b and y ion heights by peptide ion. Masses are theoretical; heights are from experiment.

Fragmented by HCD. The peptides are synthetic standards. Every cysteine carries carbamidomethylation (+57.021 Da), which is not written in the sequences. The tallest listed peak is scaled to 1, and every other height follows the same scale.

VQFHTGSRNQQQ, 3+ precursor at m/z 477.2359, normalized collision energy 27
1155.565;0.05 = b10
1055.498;0.03 = y9
918.439;0.33 = y8
817.391;0.13 = y7
760.370;0.03 = y6
665.816;0.31 = y11²⁺
642.316;1.00 = b11²⁺
613.309;0.06 = b5
601.787;0.44 = y10²⁺
578.286;0.78 = b10²⁺
528.253;0.22 = y9²⁺
514.257;0.15 = b9²⁺
512.262;0.10 = b4
457.236;0.02 = b8²⁺
375.203;0.07 = b3
275.135;0.03 = y2
256.634;0.03 = b4²⁺
228.134;0.58 = b2
147.076;0.68 = y1

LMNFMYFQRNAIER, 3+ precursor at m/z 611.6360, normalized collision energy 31
860.408;0.30 = y13²⁺
794.888;1.00 = y12²⁺
737.867;0.27 = y11²⁺
664.332;0.24 = y10²⁺
602.326;0.04 = y5
598.812;0.16 = y9²⁺
517.281;0.04 = y8²⁺
359.175;0.06 = b3
245.132;0.07 = b2
175.119;0.11 = y1

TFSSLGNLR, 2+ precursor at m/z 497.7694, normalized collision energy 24
893.484;0.02 = y8
746.416;1.00 = y7
659.383;0.17 = y6
572.352;0.09 = y5
536.271;0.01 = b5
459.267;0.22 = y4
447.246;0.03 = y8²⁺
423.187;0.01 = b4
402.246;0.01 = y3
373.711;0.01 = y7²⁺
336.155;0.04 = b3
288.203;0.01 = y2
286.679;0.01 = y5²⁺
249.123;0.29 = b2
175.119;0.01 = y1

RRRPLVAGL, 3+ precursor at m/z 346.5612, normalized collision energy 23
569.366;0.01 = y6
453.791;1.00 = b8²⁺
425.280;0.24 = b7²⁺
389.762;0.09 = b6²⁺
340.227;0.03 = b5²⁺
235.159;0.02 = b3²⁺
189.123;0.14 = y2
157.108;0.01 = b2²⁺
132.102;0.19 = y1

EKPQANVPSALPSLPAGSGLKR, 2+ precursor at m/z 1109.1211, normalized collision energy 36
1734.986;0.05 = y18
1663.949;0.08 = y17
1549.906;0.07 = y16
1450.838;1.00 = y15
1432.779;0.05 = b14
1353.785;0.05 = y14
1266.753;0.05 = y13
1195.716;0.10 = y12
1082.632;0.43 = y11
785.463;0.17 = y8
767.405;0.04 = b7
554.293;0.02 = b5
473.319;0.03 = y4
258.145;0.04 = b2
175.119;0.11 = y1

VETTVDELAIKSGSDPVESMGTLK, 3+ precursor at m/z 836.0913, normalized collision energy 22
1204.099;0.09 = y23²⁺
1139.578;1.00 = y22²⁺
1089.054;0.40 = y21²⁺
1038.530;0.29 = y20²⁺
988.996;0.77 = y19²⁺
961.502;0.18 = y9
931.482;0.07 = y18²⁺
866.961;0.17 = y17²⁺
810.419;0.23 = y16²⁺
774.901;0.18 = y15²⁺
773.386;0.08 = b15²⁺
765.381;0.12 = y7
718.359;0.16 = y14²⁺
672.356;0.05 = b13²⁺
530.282;0.06 = b5
481.255;0.15 = y9²⁺
431.214;0.05 = b4
330.166;0.10 = b3
229.118;0.54 = b2
147.113;0.03 = y1

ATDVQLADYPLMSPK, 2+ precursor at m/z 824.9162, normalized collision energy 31
1262.645;0.38 = y11
1134.586;0.71 = y10
1021.502;1.00 = y9
950.465;0.41 = y8
835.438;0.46 = y7
672.375;0.48 = y6
462.238;0.11 = y4
387.187;0.32 = b4
331.198;0.32 = y3
288.119;0.62 = b3
244.166;0.22 = y2
173.092;0.06 = b2
147.113;0.23 = y1

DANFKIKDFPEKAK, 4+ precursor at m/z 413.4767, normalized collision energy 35
1075.615;0.04 = y9
962.531;0.12 = y8
834.436;0.26 = y7
732.914;0.03 = y12²⁺
719.409;0.21 = y6
689.362;0.03 = b6
675.893;0.23 = y11²⁺
602.358;0.27 = y10²⁺
572.340;1.00 = y5
540.280;0.02 = b9²⁺
538.311;0.16 = y9²⁺
512.624;0.07 = y13³⁺
502.265;0.05 = b13³⁺
488.945;0.14 = y12³⁺
481.769;0.18 = y8²⁺
475.287;0.30 = y4
466.745;0.03 = b8²⁺
450.931;0.12 = y11³⁺
448.183;0.03 = b4
417.721;0.03 = y7²⁺
409.232;0.05 = b7²⁺
401.908;0.02 = y10³⁺
360.208;0.22 = y6²⁺
359.210;0.05 = y9³⁺
346.245;0.32 = y3
321.515;0.02 = y8³⁺
301.114;0.07 = b3
286.674;0.52 = y5²⁺
218.150;0.36 = y2
187.071;0.27 = b2
173.626;0.02 = y3²⁺
147.113;0.28 = y1

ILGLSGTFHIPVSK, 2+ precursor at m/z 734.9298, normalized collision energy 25
1355.768;0.02 = y13
1322.747;0.03 = b13
1242.684;0.53 = y12
1235.715;0.12 = b12
1185.663;0.04 = y11
1072.579;0.59 = y10
1039.594;0.64 = b10
985.547;0.30 = y9
928.525;0.07 = y8
926.509;0.18 = b9
827.477;0.12 = y7
789.451;0.03 = b8
680.409;0.10 = y6
678.388;0.42 = y13²⁺
661.877;0.03 = b13²⁺
642.382;0.02 = b7
621.846;0.91 = y12²⁺
593.335;0.11 = y11²⁺
543.350;0.11 = y5
541.334;0.01 = b6
536.793;0.08 = y10²⁺
493.277;0.03 = y9²⁺
484.313;0.04 = b5
430.266;1.00 = y4
397.281;0.12 = b4
333.213;0.02 = y3
284.197;0.38 = b3
234.145;0.19 = y2
227.175;0.26 = b2
147.113;0.05 = y1